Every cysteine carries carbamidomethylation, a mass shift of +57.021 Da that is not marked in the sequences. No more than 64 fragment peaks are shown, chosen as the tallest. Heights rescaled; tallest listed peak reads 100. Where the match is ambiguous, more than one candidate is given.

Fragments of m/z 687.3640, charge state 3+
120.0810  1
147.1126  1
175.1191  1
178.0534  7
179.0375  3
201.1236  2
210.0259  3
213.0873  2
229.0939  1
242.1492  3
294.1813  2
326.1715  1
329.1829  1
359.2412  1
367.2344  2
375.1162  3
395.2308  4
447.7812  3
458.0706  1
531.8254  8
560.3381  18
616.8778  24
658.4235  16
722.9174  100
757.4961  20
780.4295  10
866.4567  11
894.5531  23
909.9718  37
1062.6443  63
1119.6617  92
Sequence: AGLSGDDPDLGPAHVVTVIAR
Conf.: very high, 99%
Other contenders: -
Formula: C89H146N26O30; Monoisotopic mass: 2059.0698 Da; Mass error: +0.2 ppm; Explained intensity: 94%; Backbone bonds with an ion: 12 of 20; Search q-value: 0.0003; From protein: Transmembrane protein 43 (TMEM43, Q9BTV4); Organism: Homo sapiens; Precursor neutral mass: 2059.070 Da; Peptide ends: one end was not made by the enzyme; Order taken from the database: A1-L3, G5-D6, P8-D9, P12-A13, V16-V18, I19-A20
Peak labels:
y1: 175.1191
LS internal: 201.1236
DP internal: 213.0873
b3: 242.1492
PDL internal: 326.1715
b4: 329.1829
y3: 359.2412
SGDD internal: 375.1162
y8 2+: 447.7812
y10 2+: 531.8254
y11 2+: 560.3381
y12 2+: 616.8778
y6: 658.4235
y14 2+: 722.9174
y7: 757.4961
y15 2+: 780.4295
y17 2+: 866.4567
y8: 894.5531
y18 2+: 909.9718
y10: 1062.6443
y11: 1119.6617

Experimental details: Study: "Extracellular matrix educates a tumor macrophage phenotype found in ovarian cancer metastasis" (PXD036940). The sample was taken from Homo sapiens. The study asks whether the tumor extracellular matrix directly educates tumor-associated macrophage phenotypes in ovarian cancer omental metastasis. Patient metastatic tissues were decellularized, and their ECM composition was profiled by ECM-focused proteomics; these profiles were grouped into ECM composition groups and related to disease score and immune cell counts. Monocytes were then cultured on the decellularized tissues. Recorded for this sample: clinical group: ovarian cancer metastasis; extract: ECM enrichment, urea solubilization, trypsin digest. The peptides come from proteins digested with trypsin. Mass spectrometer: Q Exactive.